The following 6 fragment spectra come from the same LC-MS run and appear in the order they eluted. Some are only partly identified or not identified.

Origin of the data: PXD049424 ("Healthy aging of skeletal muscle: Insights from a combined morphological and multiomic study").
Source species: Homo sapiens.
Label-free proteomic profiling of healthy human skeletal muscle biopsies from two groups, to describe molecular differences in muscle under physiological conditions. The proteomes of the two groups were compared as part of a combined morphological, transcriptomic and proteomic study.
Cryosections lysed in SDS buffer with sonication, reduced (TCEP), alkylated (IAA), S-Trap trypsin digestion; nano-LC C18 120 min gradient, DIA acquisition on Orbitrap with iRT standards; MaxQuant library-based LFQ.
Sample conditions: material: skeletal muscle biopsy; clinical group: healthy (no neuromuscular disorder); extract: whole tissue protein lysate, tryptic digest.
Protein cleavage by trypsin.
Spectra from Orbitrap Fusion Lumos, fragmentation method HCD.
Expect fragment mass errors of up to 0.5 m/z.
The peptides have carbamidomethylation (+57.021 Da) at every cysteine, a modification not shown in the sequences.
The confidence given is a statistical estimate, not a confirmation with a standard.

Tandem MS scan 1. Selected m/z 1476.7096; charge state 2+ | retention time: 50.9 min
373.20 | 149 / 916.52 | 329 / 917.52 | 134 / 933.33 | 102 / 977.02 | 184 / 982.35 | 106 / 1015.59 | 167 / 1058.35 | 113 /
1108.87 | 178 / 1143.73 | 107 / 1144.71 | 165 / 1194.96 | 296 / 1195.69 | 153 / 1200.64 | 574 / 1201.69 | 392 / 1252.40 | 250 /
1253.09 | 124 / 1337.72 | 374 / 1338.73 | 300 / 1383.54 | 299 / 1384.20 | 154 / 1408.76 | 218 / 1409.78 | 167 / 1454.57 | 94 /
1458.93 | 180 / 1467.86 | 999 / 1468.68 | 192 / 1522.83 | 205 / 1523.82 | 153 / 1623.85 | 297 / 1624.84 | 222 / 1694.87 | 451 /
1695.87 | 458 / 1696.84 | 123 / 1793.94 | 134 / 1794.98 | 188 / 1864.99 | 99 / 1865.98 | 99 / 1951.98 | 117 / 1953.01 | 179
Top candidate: ADFDDTATYSAVATN[Deamidated]AHGQVSTNAAVVVR
Match probability: 65%
Other contenders: ADFDDTATYSAVATNAHGQVSTNAAVVVR with an M+1 precursor (20%); ADFDDTATYSAVATNAHGQ[Deamidated]VSTNAAVVVR (5%)
Peak assignments (top candidate):
373.20: y3
916.52: y9
917.52: y9 13C
977.02: y20 2+
982.35: b9-H2O
1015.59: y10
1143.73: y11
1144.71: y23 2+
1194.96: y24 2+
1200.64: y12
1201.69: y12 13C
1253.09: y25 2+
1337.72: y13
1338.73: y13 13C
1383.54: y27 2+
1408.76: y14
1409.78: y14 13C
1467.86: p-H2O 2+
1523.82: y15
1624.84: y16
1695.87: y17
1696.84: y17 13C
1794.98: y18
1865.98: y19
1953.01: y20

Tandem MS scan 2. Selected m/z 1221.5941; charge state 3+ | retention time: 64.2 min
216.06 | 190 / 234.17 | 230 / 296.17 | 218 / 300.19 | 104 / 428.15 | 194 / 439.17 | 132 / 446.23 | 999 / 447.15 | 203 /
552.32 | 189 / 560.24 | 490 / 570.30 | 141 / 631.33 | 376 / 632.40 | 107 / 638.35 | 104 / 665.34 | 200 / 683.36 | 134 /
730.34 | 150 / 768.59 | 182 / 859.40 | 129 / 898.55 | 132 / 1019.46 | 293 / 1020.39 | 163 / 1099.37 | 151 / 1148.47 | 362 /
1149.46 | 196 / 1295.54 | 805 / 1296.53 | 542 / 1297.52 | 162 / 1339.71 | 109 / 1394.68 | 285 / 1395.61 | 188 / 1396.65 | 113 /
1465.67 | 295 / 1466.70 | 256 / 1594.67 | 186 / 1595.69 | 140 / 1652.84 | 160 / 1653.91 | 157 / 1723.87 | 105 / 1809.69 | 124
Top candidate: LTVAGGAISKPLTDQ[Deamidated]TVAESQEAVFECEVANPDSK
Match probability: 45%
Other contenders: LTVAGGAISKPLTDQTVAESQ[Deamidated]EAVFECEVANPDSK (20%); LTVAGGAISKPLTDQTVAESQEAVFECEVANPDSK with an M+1 precursor (20%)
Peak assignments (top candidate):
216.06: y2-H2O
234.17: y2
296.17: b3-H2O
428.15: y4-H2O
446.23: y4
447.15: y4 13C
552.32: b7-H2O
560.24: y5
570.30: b7
631.33: y6
632.40: y6 13C
665.34: b8-H2O
683.36: b8
730.34: y7
859.40: y8
898.55: b10
1019.46: y9
1020.39: y9 13C
1099.37: b22 2+
1148.47: y10
1149.46: y10 13C
1295.54: y11
1296.53: y11 13C
1394.68: y12
1395.61: y12 13C
1465.67: y13
1466.70: y13 13C
1594.67: y14
1595.69: y14 13C
1809.69: y16

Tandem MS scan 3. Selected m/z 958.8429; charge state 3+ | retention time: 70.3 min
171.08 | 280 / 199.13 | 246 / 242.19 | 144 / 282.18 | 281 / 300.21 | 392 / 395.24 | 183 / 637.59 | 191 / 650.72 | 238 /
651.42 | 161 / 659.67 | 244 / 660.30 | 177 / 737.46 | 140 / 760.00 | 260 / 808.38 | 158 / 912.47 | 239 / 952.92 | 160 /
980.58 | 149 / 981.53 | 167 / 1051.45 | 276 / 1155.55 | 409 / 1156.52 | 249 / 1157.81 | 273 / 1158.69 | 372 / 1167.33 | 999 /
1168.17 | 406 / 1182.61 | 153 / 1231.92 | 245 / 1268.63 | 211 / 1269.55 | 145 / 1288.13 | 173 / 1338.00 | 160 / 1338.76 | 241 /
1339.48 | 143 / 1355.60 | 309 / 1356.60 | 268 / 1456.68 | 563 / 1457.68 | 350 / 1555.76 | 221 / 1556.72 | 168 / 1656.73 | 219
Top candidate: VVTLKPTVLEHTVTSLN[Deamidated]EGEQYLFR
Match probability: 25%
Other contenders: VVTLKPTVLEHTVTSLNEGEQYLFR with an M+1 precursor (20%)
Peak assignments (top candidate):
171.08: a2
199.13: b2
282.18: b3-H2O
300.21: b3
395.24: b4-H2O
659.67: b12 2+
760.00: b14 2+ or b21 3+
912.47: y7
952.92: p-H2O 3+
1156.52: y9
1158.69: y20-H2O 2+
1167.33: y20 2+
1231.92: y21 2+
1268.63: b23-NH3 2+ or b23-H2O 2+
1269.55: y10
1288.13: y22 2+
1338.76: y23 2+
1356.60: y11

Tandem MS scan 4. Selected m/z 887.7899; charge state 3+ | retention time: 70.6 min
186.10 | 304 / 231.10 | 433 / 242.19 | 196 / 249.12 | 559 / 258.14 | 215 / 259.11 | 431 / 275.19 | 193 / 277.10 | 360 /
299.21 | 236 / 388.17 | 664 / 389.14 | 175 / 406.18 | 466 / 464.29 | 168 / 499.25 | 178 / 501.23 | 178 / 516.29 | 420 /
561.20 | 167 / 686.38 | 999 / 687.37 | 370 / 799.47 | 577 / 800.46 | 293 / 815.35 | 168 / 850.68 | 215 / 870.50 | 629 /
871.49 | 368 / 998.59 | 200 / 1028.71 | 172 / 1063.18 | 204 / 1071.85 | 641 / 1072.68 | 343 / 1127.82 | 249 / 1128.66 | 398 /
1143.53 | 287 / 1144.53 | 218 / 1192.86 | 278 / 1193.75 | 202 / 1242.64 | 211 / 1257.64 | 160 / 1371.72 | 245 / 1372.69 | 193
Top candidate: EFEISNLQ[Deamidated]SKIEDEQALGIQLQK
Match probability: 70%
Other contenders: EFEISN[Deamidated]LQSKIEDEQALGIQLQK (25%)
Peak assignments (top candidate):
249.12: a2
258.14: y2-NH3
259.11: b2-H2O or y4 2+
275.19: y2
277.10: b2
388.17: y3
389.14: y3 13C
406.18: b3
499.25: y4-NH3
501.23: b4-H2O
516.29: y4
686.38: y6
687.37: y6 13C
799.47: y7
800.46: y7 13C
815.35: b7-H2O
850.68: y15 2+
870.50: y8
871.49: y8 13C
998.59: y9
1028.71: y18 2+
1063.18: y19-H2O 2+
1071.85: y19 2+
1128.66: y20 2+
1192.86: y21 2+
1242.64: y11
1257.64: y22-H2O 2+
1371.72: y12
1372.69: y12 13C

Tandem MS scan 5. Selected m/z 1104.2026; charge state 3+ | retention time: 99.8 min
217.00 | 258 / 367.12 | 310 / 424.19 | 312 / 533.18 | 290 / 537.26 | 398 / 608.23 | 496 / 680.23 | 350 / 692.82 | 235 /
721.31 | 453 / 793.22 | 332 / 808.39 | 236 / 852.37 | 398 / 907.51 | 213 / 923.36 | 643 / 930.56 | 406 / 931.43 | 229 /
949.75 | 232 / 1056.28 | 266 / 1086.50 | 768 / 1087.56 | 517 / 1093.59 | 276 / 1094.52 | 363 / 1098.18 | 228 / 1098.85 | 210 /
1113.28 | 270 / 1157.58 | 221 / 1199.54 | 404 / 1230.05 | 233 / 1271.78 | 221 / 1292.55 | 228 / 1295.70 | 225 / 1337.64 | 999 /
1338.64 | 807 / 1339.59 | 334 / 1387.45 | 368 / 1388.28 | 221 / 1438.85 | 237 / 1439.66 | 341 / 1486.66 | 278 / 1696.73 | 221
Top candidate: DNHGIALMAYISEAQ[Deamidated]EQTPFYHLFSEAVK
Match probability: 40%
Other contenders: DNHGIALMAYISEAQEQTPFYHLFSEAVK with an M+1 precursor (30%); DNHGIALMAYISEAQEQ[Deamidated]TPFYHLFSEAVK (25%)
Peak assignments (top candidate):
367.12: b3
424.19: b4
533.18: y5
537.26: b5
608.23: b6
680.23: y6
721.31: b7
793.22: y7
808.39: b15 2+
852.37: b8
923.36: b9
930.56: y8
931.43: y8 13C
1056.28: y18 2+
1086.50: b10
1087.56: b10 13C
1093.59: y9
1098.18: p-H2O 3+
1113.28: y19 2+
1199.54: b11
1230.05: y21 2+
1295.70: y22 2+
1337.64: y11
1338.64: y11 13C
1387.45: y24 2+
1438.85: y12
1486.66: b14

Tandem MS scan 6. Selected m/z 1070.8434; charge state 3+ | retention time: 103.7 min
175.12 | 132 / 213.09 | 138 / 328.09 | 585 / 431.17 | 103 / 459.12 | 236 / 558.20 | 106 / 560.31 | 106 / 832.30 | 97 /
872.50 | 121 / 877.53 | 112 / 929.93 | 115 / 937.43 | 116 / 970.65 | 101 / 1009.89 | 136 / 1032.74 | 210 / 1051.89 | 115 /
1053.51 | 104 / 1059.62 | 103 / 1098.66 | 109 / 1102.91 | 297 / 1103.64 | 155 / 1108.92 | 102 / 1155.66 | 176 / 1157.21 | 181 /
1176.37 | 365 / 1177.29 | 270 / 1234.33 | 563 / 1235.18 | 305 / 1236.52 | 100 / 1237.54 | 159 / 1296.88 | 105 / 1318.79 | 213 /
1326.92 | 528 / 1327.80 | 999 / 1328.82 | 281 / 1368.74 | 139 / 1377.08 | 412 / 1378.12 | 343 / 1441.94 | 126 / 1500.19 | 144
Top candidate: DPDMVWDFWSLRPESLHQVSFLFSDR with an M+1 precursor
Match probability: 35%
Other contenders: DPDMVWDFWSLRPESLHQ[Deamidated]VSFLFSDR (30%)
Peak assignments (top candidate):
175.12: y1
213.09: b2
328.09: b3
431.17: a4
459.12: b4
558.20: b5
970.65: y8
1009.89: y17 2+
1098.66: y9
1102.91: y18 2+
1176.37: y19 2+
1326.92: y21 2+
1441.94: y23 2+